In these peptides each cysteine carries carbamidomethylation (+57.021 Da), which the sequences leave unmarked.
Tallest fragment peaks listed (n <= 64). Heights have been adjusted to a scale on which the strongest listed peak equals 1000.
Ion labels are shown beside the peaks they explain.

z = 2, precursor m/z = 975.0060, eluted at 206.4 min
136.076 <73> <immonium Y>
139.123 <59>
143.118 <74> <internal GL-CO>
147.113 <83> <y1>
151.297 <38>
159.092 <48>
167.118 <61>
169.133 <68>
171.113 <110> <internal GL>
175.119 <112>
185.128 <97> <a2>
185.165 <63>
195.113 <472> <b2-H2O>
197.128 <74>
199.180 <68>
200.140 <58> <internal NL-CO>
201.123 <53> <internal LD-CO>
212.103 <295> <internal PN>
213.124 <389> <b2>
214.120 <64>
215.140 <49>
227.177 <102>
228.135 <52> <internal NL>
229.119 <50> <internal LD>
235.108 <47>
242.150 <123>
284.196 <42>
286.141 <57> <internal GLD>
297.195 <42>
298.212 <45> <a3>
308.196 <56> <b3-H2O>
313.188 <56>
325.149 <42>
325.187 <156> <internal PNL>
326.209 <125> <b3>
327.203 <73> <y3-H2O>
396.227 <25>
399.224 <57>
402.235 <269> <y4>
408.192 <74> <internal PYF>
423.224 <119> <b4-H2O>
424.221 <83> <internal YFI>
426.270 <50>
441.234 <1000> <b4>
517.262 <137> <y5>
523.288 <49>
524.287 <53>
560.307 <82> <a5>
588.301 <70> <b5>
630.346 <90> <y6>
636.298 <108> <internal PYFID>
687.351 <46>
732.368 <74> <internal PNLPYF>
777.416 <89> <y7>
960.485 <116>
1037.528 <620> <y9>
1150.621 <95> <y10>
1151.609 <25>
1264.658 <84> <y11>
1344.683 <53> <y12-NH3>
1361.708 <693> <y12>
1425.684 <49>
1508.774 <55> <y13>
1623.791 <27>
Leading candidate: (+42.01)-LGLDFPNLPYFIDGPTK (confidence 0.85)
Chemical formula: C94H137N19O26; Share of listed intensity explained: 79%; Bond coverage: 12 of 16; Protein match: Glutathione S-transferase (LOC115490595, A0A674G974); Protein positions: 52-68

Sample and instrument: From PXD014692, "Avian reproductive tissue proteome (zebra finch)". Sampled organism(s): Taeniopygia guttata. Gonads dounced in RIPA buffer, 150 µg protein run on NuPAGE gel, 4 molecular-weight fractions per sample, in-gel trypsin digestion, StageTip desalting; EASY-nLC 1200 C18 215-min gradient, Q Exactive HF Top20 DDA, MaxQuant LFQ. Proteolytic enzyme: trypsin. Fragmentation technique: HCD.